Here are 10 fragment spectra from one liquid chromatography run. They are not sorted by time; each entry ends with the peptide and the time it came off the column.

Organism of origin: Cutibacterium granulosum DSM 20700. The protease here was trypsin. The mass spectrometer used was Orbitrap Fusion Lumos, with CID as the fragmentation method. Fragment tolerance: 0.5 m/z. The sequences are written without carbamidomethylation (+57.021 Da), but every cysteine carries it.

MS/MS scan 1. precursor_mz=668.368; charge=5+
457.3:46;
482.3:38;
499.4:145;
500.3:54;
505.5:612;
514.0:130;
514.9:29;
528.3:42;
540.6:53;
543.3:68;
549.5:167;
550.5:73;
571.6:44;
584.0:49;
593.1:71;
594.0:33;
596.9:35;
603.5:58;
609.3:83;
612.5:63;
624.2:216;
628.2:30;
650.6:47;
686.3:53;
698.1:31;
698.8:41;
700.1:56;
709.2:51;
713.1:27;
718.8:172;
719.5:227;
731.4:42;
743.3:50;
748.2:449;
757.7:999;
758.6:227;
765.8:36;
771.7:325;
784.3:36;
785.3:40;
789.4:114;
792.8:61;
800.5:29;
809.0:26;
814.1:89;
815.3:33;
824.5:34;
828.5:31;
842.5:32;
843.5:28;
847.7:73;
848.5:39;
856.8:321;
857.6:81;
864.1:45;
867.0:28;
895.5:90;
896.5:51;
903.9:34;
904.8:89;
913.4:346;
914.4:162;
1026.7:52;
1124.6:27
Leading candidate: ALTNVITEALASGDKVQLPGLFTAEAVERPAR (0.98)
Peak assignments: 499.4 -> y4 or b5 | 514.0 -> b10++ | 549.5 -> b11++ | 612.5 -> b6 | 624.2 -> y11++ | 718.8 -> y20+++ | 748.2 -> y21+++ | 757.7 -> y14++ | 771.7 -> y22+++ | 814.1 -> y15++ | 842.5 -> b8 | 856.8 -> b17++ | 895.5 -> b9-H2O | 896.5 -> b9-H2O isotope | 913.4 -> b18++ or b9 | 1026.7 -> b10
Retention time: 72.6 min

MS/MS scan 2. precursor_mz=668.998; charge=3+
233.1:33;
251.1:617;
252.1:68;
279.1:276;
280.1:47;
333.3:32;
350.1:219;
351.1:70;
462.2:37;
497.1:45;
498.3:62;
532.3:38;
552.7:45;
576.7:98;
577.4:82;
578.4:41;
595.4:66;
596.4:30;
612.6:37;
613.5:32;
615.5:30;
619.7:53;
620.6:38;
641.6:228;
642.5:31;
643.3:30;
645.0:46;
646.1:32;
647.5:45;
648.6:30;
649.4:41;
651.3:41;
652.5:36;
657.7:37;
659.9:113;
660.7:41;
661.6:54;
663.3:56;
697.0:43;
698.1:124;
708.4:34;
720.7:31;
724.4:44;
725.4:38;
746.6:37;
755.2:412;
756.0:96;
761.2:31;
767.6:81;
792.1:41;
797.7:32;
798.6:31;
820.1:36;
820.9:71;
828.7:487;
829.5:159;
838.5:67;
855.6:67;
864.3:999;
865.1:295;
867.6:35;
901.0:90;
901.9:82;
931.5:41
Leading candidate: DYAFNLGGHINHSVFWK (0.99)
Peak assignments: 251.1 -> a2 | 279.1 -> b2 | 333.3 -> y2 | 350.1 -> b3 | 351.1 -> b3 isotope | 497.1 -> b4 | 576.7 -> y15+++ | 641.6 -> y11++ | 698.1 -> y12++ | 724.4 -> b6 | 755.2 -> y13++ | 828.7 -> y14++ | 838.5 -> b8 | 864.3 -> y15++
Retention time: 56.4 min

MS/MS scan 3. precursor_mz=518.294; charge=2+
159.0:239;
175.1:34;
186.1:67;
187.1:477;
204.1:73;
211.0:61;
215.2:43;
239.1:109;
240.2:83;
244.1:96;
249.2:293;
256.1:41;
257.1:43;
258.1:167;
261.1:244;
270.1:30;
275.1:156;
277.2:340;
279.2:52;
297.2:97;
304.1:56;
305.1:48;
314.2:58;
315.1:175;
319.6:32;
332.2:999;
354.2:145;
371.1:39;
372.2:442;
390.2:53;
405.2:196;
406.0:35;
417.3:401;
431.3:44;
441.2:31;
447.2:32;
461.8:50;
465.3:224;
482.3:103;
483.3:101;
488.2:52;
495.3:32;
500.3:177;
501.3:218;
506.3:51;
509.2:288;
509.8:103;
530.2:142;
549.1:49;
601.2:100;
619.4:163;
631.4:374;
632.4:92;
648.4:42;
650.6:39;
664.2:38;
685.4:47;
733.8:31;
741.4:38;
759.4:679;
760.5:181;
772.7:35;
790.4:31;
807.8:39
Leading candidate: LYQTLLER (0.99)
Peak assignments: 175.1 -> y1 | 249.2 -> a2 | 277.2 -> b2 | 304.1 -> y2 | 405.2 -> b3 | 406.0 -> b3 isotope | 417.3 -> y3 | 461.8 -> y7++ | 488.2 -> b4-H2O | 506.3 -> b4 | 509.2 -> precursor-H2O++ | 530.2 -> y4 | 619.4 -> b5 | 631.4 -> y5 | 632.4 -> y5 isotope | 741.4 -> y6-H2O | 759.4 -> y6 | 760.5 -> y6 isotope
Retention time: 38.7 min

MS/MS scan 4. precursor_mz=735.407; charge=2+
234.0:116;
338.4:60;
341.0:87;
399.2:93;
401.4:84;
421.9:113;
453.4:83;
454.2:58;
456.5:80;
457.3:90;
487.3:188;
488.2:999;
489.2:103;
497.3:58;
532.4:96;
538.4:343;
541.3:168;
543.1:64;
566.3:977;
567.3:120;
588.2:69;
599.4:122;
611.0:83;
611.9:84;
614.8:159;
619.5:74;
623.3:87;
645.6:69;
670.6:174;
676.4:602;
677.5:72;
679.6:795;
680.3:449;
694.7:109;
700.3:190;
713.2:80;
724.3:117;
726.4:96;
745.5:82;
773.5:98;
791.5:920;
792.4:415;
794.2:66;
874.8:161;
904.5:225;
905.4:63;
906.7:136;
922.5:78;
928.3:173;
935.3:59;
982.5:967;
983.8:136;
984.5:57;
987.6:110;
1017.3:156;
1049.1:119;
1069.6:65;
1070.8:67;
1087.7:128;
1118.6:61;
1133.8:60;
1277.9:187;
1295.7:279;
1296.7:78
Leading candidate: [Gln->pyro-Glu]-QLLDLIDGMSLLR (0.99)
Peak assignments: 338.4 -> b3 | 401.4 -> y3 | 453.4 -> b4 | 488.2 -> y4 | 489.2 -> y4 isotope | 538.4 -> a5 | 566.3 -> b5 | 567.3 -> b5 isotope | 619.5 -> y5 | 623.3 -> y11++ | 676.4 -> y6 | 677.5 -> y6 isotope | 679.6 -> b6 | 680.3 -> y12++ | 726.4 -> precursor-H2O++ | 773.5 -> y7-H2O | 791.5 -> y7 | 792.4 -> y7 isotope | 904.5 -> y8 | 905.4 -> y8 isotope | 982.5 -> b9 | 1069.6 -> b10 | 1295.7 -> b12 | 1296.7 -> b12 isotope
Retention time: 82.1 min

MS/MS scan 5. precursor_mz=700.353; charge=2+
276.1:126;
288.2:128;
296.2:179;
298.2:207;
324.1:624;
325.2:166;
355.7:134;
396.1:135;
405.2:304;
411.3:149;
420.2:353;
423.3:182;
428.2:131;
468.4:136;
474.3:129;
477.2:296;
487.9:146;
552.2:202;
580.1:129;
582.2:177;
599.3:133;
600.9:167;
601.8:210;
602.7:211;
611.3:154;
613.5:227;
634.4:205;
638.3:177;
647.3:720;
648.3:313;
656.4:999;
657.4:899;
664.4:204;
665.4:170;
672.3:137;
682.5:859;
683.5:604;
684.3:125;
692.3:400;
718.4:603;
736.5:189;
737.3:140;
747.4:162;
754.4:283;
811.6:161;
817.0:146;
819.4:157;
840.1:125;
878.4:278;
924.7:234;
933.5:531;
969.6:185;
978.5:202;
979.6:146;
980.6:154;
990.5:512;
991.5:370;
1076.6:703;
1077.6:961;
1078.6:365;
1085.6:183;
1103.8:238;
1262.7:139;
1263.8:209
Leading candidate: HWVVMLVDGMGR (0.99)
Peak assignments: 296.2 -> a2 | 324.1 -> b2 | 405.2 -> b3-H2O | 420.2 -> y4 | 423.3 -> b3 | 634.4 -> y6 | 692.3 -> precursor-NH3++ | 747.4 -> y7 | 878.4 -> y8 | 980.6 -> b8 | 1076.6 -> y10 | 1262.7 -> y11
Retention time: 58.7 min

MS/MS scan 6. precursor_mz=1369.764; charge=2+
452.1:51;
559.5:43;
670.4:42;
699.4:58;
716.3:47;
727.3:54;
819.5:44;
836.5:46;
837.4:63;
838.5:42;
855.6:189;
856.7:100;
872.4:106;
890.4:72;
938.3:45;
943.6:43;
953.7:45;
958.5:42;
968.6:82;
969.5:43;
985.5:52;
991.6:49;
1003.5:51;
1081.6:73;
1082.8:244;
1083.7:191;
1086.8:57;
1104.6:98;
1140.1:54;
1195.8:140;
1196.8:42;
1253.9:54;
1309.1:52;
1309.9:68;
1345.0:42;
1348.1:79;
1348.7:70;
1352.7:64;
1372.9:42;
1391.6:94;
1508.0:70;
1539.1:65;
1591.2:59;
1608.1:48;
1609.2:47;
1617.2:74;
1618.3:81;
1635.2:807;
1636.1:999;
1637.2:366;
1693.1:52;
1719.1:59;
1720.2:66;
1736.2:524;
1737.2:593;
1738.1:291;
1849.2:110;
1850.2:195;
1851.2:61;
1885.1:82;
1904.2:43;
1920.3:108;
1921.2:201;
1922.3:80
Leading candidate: MTTQDIEAITPQTLINIRPVTAAIK (0.99)
Peak assignments: 699.4 -> y7 | 819.5 -> b7 | 855.6 -> y8 | 856.7 -> y8 isotope | 872.4 -> b8-H2O | 890.4 -> b8 | 968.6 -> y9 | 969.5 -> y9 isotope | 985.5 -> b9-H2O | 1003.5 -> b9 | 1081.6 -> y20++ | 1082.8 -> y10 | 1083.7 -> y10 isotope | 1104.6 -> b10 | 1195.8 -> y11 | 1196.8 -> y11 isotope | 1253.9 -> y23++ | 1617.2 -> y15-H2O | 1618.3 -> y15-H2O isotope | 1635.2 -> y15 | 1636.1 -> y15 isotope | 1719.1 -> y16-NH3 | 1720.2 -> y16-NH3 isotope | 1736.2 -> y16 | 1737.2 -> y16 isotope | 1849.2 -> y17 | 1920.3 -> y18
Retention time: 68.6 min

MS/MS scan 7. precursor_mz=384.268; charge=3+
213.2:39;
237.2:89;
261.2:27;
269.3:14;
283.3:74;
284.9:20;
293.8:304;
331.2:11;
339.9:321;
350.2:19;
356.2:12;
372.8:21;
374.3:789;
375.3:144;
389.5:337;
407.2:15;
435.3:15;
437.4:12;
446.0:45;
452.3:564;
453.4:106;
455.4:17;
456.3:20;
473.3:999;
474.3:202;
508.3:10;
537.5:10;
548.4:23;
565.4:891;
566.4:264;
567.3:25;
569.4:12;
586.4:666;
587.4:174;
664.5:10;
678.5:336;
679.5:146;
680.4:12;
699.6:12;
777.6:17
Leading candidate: KLPLILVINK (0.99)
Peak assignments: 237.2 -> y4++ | 261.2 -> y2 | 283.3 -> b5++ | 293.8 -> y5++ | 339.9 -> b6++ | 374.3 -> y3 | 375.3 -> y3 isotope | 389.5 -> b7++ | 446.0 -> b8++ | 452.3 -> b4 | 453.4 -> b4 isotope | 456.3 -> y4-NH3 | 473.3 -> y4 | 474.3 -> y4 isotope | 548.4 -> b5-NH3 | 565.4 -> b5 | 566.4 -> b5 isotope | 586.4 -> y5 | 587.4 -> y5 isotope | 678.5 -> b6 | 679.5 -> b6 isotope | 777.6 -> b7
Retention time: 48.8 min

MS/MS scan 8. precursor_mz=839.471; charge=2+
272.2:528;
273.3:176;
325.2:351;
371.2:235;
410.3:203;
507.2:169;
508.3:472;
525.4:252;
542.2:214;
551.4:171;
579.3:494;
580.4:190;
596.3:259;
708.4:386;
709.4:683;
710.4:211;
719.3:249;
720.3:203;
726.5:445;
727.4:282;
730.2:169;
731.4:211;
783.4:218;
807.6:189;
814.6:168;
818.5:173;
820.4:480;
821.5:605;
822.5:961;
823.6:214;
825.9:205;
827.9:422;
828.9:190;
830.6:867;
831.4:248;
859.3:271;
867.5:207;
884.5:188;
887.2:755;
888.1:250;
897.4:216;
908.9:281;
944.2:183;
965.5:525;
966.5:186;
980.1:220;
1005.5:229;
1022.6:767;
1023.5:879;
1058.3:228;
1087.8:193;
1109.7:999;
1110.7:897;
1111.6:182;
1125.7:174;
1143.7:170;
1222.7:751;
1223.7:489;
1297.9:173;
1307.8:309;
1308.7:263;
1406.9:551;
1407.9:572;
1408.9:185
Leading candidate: LQTILSGGSIEAHVPR (0.99)
Peak assignments: 272.2 -> y2 | 325.2 -> b3-H2O | 371.2 -> y3 | 508.3 -> y4 | 551.4 -> b5-H2O | 579.3 -> y5 | 580.4 -> y5 isotope | 708.4 -> y6 | 821.5 -> y7 | 830.6 -> precursor-H2O++ | 965.5 -> y9 | 966.5 -> y9 isotope | 1022.6 -> y10 | 1109.7 -> y11 | 1222.7 -> y12 | 1223.7 -> y12 isotope | 1307.8 -> b13 | 1308.7 -> b13 isotope | 1406.9 -> b14 | 1407.9 -> b14 isotope
Retention time: 44.8 min

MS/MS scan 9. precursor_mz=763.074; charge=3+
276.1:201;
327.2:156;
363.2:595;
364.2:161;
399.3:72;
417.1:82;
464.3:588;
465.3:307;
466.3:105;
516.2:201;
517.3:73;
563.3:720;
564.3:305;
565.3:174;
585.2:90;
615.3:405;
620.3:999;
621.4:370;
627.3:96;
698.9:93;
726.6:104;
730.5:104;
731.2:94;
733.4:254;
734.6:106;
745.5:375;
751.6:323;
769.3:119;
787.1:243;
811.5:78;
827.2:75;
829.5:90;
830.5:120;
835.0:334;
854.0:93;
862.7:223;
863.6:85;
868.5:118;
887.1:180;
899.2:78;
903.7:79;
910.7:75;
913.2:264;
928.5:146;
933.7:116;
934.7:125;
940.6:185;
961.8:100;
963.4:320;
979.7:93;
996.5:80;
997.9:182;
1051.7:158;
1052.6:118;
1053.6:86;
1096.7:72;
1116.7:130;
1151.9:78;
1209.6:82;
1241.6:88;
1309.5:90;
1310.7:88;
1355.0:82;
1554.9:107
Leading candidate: GETEVVDVVAELLAEIGVTSTR (0.99)
Peak assignments: 276.1 -> y2 | 363.2 -> y3 | 364.2 -> y3 isotope | 399.3 -> b4-H2O | 417.1 -> b4 | 464.3 -> y4 | 516.2 -> b5 | 517.3 -> b5 isotope | 563.3 -> y5 | 564.3 -> y5 isotope | 615.3 -> b6 | 620.3 -> y6 | 733.4 -> y7 | 734.6 -> y7 isotope | 811.5 -> b8-H2O | 854.0 -> b17-H2O++ | 903.7 -> b18-H2O++ | 928.5 -> b9 | 963.4 -> b19++ | 1241.6 -> b12 | 1554.9 -> b15
Retention time: 81.9 min

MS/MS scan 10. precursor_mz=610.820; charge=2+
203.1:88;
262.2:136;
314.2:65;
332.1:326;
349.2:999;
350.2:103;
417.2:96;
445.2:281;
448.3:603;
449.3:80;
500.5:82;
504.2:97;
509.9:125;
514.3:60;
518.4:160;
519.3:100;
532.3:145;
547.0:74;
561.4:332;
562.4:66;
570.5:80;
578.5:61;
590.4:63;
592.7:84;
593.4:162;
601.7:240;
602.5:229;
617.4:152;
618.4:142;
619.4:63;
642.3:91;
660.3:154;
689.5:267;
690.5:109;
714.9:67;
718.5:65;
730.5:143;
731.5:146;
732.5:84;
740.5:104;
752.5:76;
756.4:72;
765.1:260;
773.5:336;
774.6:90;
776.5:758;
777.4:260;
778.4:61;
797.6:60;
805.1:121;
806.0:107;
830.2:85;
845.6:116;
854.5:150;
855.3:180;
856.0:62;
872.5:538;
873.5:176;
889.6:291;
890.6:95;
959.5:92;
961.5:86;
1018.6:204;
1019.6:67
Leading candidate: MAELSQIVSSR (0.99)
Peak assignments: 203.1 -> b2 | 262.2 -> y2 | 314.2 -> b3-H2O | 332.1 -> b3 | 349.2 -> y3 | 350.2 -> y3 isotope | 417.2 -> a4 | 445.2 -> b4 | 448.3 -> y4 | 449.3 -> y4 isotope | 504.2 -> a5 | 509.9 -> y9++ | 514.3 -> b5-H2O | 532.3 -> b5 | 561.4 -> y5 | 562.4 -> y5 isotope | 642.3 -> b6-H2O | 660.3 -> b6 | 689.5 -> y6 | 690.5 -> y6 isotope | 756.4 -> b7-NH3 | 773.5 -> b7 | 774.6 -> b7 isotope | 776.5 -> y7 | 777.4 -> y7 isotope | 854.5 -> b8-H2O | 872.5 -> b8 | 873.5 -> b8 isotope | 889.6 -> y8 | 890.6 -> y8 isotope | 959.5 -> b9 | 1018.6 -> y9 | 1019.6 -> y9 isotope
Retention time: 43.1 min